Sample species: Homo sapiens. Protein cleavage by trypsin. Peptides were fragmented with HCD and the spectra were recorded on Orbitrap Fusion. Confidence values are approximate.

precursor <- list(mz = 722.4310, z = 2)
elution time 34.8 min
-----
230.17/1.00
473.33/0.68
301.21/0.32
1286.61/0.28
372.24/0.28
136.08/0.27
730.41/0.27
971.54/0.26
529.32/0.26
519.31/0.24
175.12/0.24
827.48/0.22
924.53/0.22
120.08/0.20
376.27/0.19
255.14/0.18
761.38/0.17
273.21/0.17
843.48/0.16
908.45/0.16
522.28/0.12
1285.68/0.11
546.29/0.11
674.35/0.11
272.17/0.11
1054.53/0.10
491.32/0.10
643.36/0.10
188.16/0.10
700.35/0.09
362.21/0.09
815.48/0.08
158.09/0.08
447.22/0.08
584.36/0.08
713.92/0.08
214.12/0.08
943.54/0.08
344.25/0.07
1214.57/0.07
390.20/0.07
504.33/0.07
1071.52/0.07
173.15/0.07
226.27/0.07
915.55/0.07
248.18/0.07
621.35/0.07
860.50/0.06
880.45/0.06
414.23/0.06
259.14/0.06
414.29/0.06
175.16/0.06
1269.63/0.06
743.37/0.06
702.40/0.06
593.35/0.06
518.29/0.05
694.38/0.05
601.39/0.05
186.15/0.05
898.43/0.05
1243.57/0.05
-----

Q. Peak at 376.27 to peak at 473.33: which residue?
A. The residue mass of proline (P) is 97.05, which matches the gap of 97.06.

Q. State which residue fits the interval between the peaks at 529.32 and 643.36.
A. The two peaks differ by 114.04; this matches asparagine (N), residue mass 114.04.

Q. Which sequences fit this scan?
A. [TMT6plex]-ALDNSLQPK[TMT6plex]
Match confidence: 99%

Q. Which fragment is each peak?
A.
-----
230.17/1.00 [intact tag]
473.33/0.68 [y2]
301.21/0.32 [b1]
1286.61/0.28 [?]
372.24/0.28 [?]
136.08/0.27 [?]
730.41/0.27 [?]
971.54/0.26 [b7]
529.32/0.26 [b3]
519.31/0.24 [?]
175.12/0.24 [?]
827.48/0.22 [?]
924.53/0.22 [?]
120.08/0.20 [?]
376.27/0.19 [y1]
255.14/0.18 [?]
761.38/0.17 [?]
273.21/0.17 [a1]
843.48/0.16 [b6]
908.45/0.16 [?]
522.28/0.12 [?]
1285.68/0.11 [?]
546.29/0.11 [?]
674.35/0.11 [?]
272.17/0.11 [?]
1054.53/0.10 [?]
491.32/0.10 [?]
643.36/0.10 [b4]
188.16/0.10 [?]
700.35/0.09 [?]
362.21/0.09 [?]
815.48/0.08 [a6]
158.09/0.08 [?]
447.22/0.08 [?]
584.36/0.08 [y3-NH3]
713.92/0.08 [p-NH3 2+]
214.12/0.08 [?]
943.54/0.08 [a7]
344.25/0.07 [?]
1214.57/0.07 [?]
390.20/0.07 [?]
504.33/0.07 [?]
1071.52/0.07 [?]
173.15/0.07 [?]
226.27/0.07 [?]
915.55/0.07 [y6]
248.18/0.07 [?]
621.35/0.07 [?]
860.50/0.06 [?]
880.45/0.06 [?]
414.23/0.06 [?]
259.14/0.06 [?]
414.29/0.06 [b2]
175.16/0.06 [?]
1269.63/0.06 [?]
743.37/0.06 [?]
702.40/0.06 [?]
593.35/0.06 [?]
518.29/0.05 [?]
694.38/0.05 [?]
601.39/0.05 [y3]
186.15/0.05 [?]
898.43/0.05 [?]
1243.57/0.05 [?]
-----

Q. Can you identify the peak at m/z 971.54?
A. Ion: b7. m/z: 971.54. Corresponds to the first 7 residues (ALDNSLQ), charge 1+.